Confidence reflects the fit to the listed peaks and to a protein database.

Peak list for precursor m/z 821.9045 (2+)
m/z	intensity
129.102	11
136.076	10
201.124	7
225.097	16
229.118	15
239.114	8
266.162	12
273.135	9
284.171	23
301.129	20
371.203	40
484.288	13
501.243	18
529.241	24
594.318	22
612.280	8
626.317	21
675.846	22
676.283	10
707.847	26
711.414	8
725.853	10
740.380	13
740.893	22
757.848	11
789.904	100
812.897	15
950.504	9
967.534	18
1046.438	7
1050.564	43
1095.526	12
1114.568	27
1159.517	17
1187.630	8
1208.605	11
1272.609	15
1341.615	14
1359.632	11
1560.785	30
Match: VEYHM[+15.9949]QQNLLSHK
Confidence in the match: 0.99
Formula: C71H111N21O22S | Error: +0.7 ppm | Cleavages seen: 9 of 12 | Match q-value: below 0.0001 | Protein: Phenol 2-monooxygenase (SMACR_03046, A0A8S8ZU06) | Location: 116-128 | Taxon: Sordaria macrospora | Residues whose order the peaks leave open: V1-E2, H12-K13
Peak labels:
129.102  y(1)-H2O
136.076  Imm-Y
201.124  a(2)
225.097  internal-SH
229.118  b(2)
266.162  y(2)-H2O
273.135  internal-YH-CO
284.171  y(2)
301.129  internal-YH
371.203  y(3)
484.288  y(4)
501.243  a(4)
529.241  b(4)
594.318  y(10)-CH4SO++
612.280  b(5)-CH4SO
626.317  y(10)++
675.846  y(11)-CH4SO++
676.283  b(5)
707.847  y(11)++
711.414  y(6)
789.904  prec-CH4SO++
812.897  prec-H2O++
950.504  y(8)-NH3
967.534  y(8)
1046.438  b(8)
1050.564  y(9)-CH4SO
1095.526  b(9)-CH4SO
1114.568  y(9)
1159.517  b(9)
1187.630  y(10)-CH4SO
1208.605  b(10)-CH4SO
1272.609  b(10)
1341.615  b(11)-H2O
1359.632  b(11)

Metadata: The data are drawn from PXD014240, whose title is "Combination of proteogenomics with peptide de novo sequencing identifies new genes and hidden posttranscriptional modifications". Organism of origin: Sordaria macrospora. Recorded for this sample: strain: R19027 (wild type); genotype: wild type; genome: PRJNA391581; material: mycelium; time: 7 days; medium: BMM liquid medium; method: trypsin digestion, pH 8. Enzymatic digestion was performed using trypsin.